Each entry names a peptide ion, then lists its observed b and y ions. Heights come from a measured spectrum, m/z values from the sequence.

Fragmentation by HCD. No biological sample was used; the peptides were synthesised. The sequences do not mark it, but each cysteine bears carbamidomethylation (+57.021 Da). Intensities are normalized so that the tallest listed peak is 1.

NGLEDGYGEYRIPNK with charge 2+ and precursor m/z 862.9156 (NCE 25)
285.1557 | 0.40 = b3
358.2085 | 1.00 = y3
529.2253 | 0.40 = b5
598.8066 | 0.20 = y10++
790.4570 | 0.20 = y6
805.8941 | 0.20 = y14++
976.5211 | 0.60 = y8
1196.6058 | 0.60 = y10
1311.6328 | 0.40 = y11
1367.6227 | 0.60 = b12

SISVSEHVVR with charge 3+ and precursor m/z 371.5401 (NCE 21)
175.1190 | 0.02 = y1
201.1234 | 0.11 = b2
255.6610 | 0.02 = y4++
274.1874 | 0.02 = y2
363.6983 | 0.21 = y6++
373.2558 | 0.03 = y3
413.2325 | 0.07 = y7++
456.7485 | 1.00 = y8++
510.3147 | 0.05 = y4
513.2905 | 0.01 = y9++
639.3573 | 0.02 = y5
726.3893 | 0.19 = y6

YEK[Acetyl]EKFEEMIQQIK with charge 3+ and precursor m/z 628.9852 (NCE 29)
147.1128 | 0.17 = y1
260.1969 | 0.12 = y2
293.1132 | 0.33 = b2
315.2027 | 0.06 = y5++
380.7229 | 0.02 = y6++
388.2554 | 0.13 = y3
463.2187 | 0.19 = b3
498.7373 | 0.10 = b7++
516.3140 | 0.38 = y4
563.2586 | 0.16 = b8++
592.2613 | 0.09 = b4
628.7788 | 0.09 = b9++
629.3981 | 0.41 = y5
647.3472 | 0.11 = y10++
685.3209 | 0.02 = b10++
711.8685 | 0.16 = y11++
720.3563 | 0.02 = b5
749.3502 | 0.02 = b11++
760.4386 | 0.33 = y6
796.9213 | 1.00 = y12++
861.4426 | 0.44 = y13++
867.4247 | 0.06 = b6
889.4811 | 0.26 = y7
996.4673 | 0.08 = b7
1018.5237 | 0.12 = y8
1125.5099 | 0.11 = b8
1165.5922 | 0.11 = y9
1256.5504 | 0.11 = b9
1293.6871 | 0.02 = y10
1369.6344 | 0.02 = b10

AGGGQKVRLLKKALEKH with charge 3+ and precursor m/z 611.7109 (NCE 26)
156.0768 | 0.80 = y1
284.1717 | 0.07 = y2
363.2189 | 0.01 = y6++
377.7196 | 0.01 = b8++
413.2143 | 0.01 = y3
490.8036 | 0.04 = b10++
554.8511 | 0.11 = b11++
597.3355 | 0.04 = y5
598.3307 | 0.01 = b7
618.4009 | 0.01 = y10++
618.8986 | 0.11 = b12++
654.4172 | 0.05 = b13++
667.9352 | 0.03 = y11++
710.9592 | 0.09 = b14++
725.4304 | 0.04 = y6
731.9827 | 0.03 = y12++
775.4805 | 0.35 = b15++
839.5280 | 1.00 = b16++
853.0334 | 0.03 = y15++
853.5254 | 0.04 = y7
881.5441 | 0.03 = y16++
980.6000 | 0.03 = b10
1108.6949 | 0.03 = b11

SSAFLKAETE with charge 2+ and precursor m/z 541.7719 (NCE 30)
148.0604 | 0.72 = y1
175.0713 | 0.49 = b2
246.1084 | 0.27 = b3
249.1081 | 0.51 = y2
393.1768 | 0.18 = b4
419.2213 | 0.08 = y7++
449.1878 | 0.03 = y4
506.2609 | 0.10 = b5
577.2828 | 0.59 = y5
634.3559 | 0.03 = b6
690.3668 | 1.00 = y6
705.3930 | 0.09 = b7
834.4356 | 0.24 = b8
837.4352 | 0.62 = y7
908.4724 | 0.41 = y8
935.4833 | 0.09 = b9

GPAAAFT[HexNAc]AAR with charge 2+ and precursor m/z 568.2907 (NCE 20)
155.0815 | 0.31 = b2
175.1190 | 0.05 = y1
226.1186 | 0.62 = b3
246.1561 | 0.06 = y2
297.1557 | 0.90 = b4
317.1932 | 0.17 = y3
368.1928 | 0.88 = b5
515.2612 | 0.29 = b6
539.7800 | 0.06 = y9++
621.3203 | 0.36 = y4
768.3887 | 0.98 = y5
839.4258 | 1.00 = y6
910.4629 | 0.48 = y7
981.5000 | 0.29 = y8

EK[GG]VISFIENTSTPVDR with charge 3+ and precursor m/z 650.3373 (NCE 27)
175.1190 | 0.13 = y1
243.6372 | 0.13 = y4++
290.1459 | 0.05 = y2
294.1610 | 0.03 = y5++
372.1878 | 0.10 = b2
389.2143 | 0.03 = y3
409.7240 | 0.02 = b6++
445.2223 | 0.02 = y8++
466.2660 | 0.03 = b7++
471.2562 | 0.11 = b3
486.2671 | 0.90 = y4
530.7873 | 0.03 = b8++
584.3402 | 0.12 = b4
587.3148 | 0.54 = y5
587.8088 | 0.02 = b9++
638.3326 | 0.37 = b10++
671.3723 | 0.07 = b5
674.3468 | 1.00 = y6
775.3945 | 0.42 = y7
818.4407 | 0.75 = b6
889.4374 | 0.57 = y8
931.5247 | 0.36 = b7
1018.4800 | 0.30 = y9
1060.5674 | 0.21 = b8
1174.6102 | 0.06 = b9

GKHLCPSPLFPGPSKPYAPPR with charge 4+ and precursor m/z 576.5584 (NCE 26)
350.6925 | 0.03 = y6++
369.2245 | 0.02 = y3
389.5487 | 0.32 = y11+++
390.6947 | 0.07 = b7++
436.2667 | 0.02 = b4
438.5715 | 0.07 = y12+++
439.2211 | 0.07 = b8++
440.2616 | 0.01 = y4
495.7631 | 0.14 = b9++
506.7823 | 0.07 = y9++
508.6172 | 0.03 = y14+++
535.2931 | 0.11 = y10++
569.2973 | 0.23 = b10++
583.8195 | 1.00 = y11++
596.2973 | 0.03 = b5
657.3537 | 0.17 = y12++
700.3777 | 0.12 = y6
713.8957 | 0.02 = y13++
762.4221 | 0.10 = y14++
780.3821 | 0.04 = b7
990.5189 | 0.08 = b9
1137.5874 | 0.08 = b10

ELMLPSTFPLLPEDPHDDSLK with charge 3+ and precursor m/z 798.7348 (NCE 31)
147.1128 | 0.05 = y1
243.1339 | 1.00 = b2
260.1969 | 0.02 = y2
347.2289 | 0.04 = y3
357.6745 | 0.01 = y6++
374.1744 | 0.51 = b3
406.2009 | 0.10 = y7++
462.2558 | 0.06 = y4
487.2585 | 0.05 = b4
576.7620 | 0.20 = y10++
633.3041 | 0.05 = y11++
714.3417 | 0.04 = y6
772.3909 | 0.01 = b7
811.3945 | 0.76 = y7
811.9067 | 0.04 = y14++
919.4594 | 0.03 = b8
926.4214 | 0.07 = y8
954.4729 | 0.10 = y17++
1011.0150 | 0.02 = y18++
1055.4640 | 0.03 = y9
1152.5167 | 0.83 = y10
1265.6008 | 0.09 = y11
1378.6849 | 0.03 = y12
1475.7377 | 0.26 = y13

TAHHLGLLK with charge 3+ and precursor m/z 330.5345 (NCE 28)
147.1128 | 1.00 = y1
173.0921 | 0.17 = b2
224.1086 | 0.04 = b4++
260.1969 | 0.54 = y2
280.6506 | 0.04 = b5++
309.1613 | 0.10 = b6++
310.1510 | 0.28 = b3
340.7263 | 0.21 = y6++
365.7034 | 0.05 = b7++
373.2809 | 0.09 = y3
409.2558 | 0.60 = y7++
430.3024 | 0.60 = y4
444.7743 | 0.25 = y8++
447.2099 | 0.21 = b4
543.3865 | 0.38 = y5
560.2939 | 0.05 = b5
617.3154 | 0.27 = b6
680.4454 | 0.72 = y6
730.3995 | 0.13 = b7

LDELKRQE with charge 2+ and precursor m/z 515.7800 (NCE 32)
229.1183 | 0.57 = b2
276.1190 | 0.05 = y2
280.6612 | 0.05 = y4++
337.2032 | 0.21 = y5++
358.1609 | 0.45 = b3
401.7245 | 0.41 = y6++
432.2201 | 0.45 = y3
442.2534 | 0.06 = b7++
459.2380 | 1.00 = y7++
560.3151 | 0.77 = y4
673.3992 | 0.56 = y5
755.4410 | 0.05 = b6
802.4418 | 0.58 = y6
917.4687 | 0.63 = y7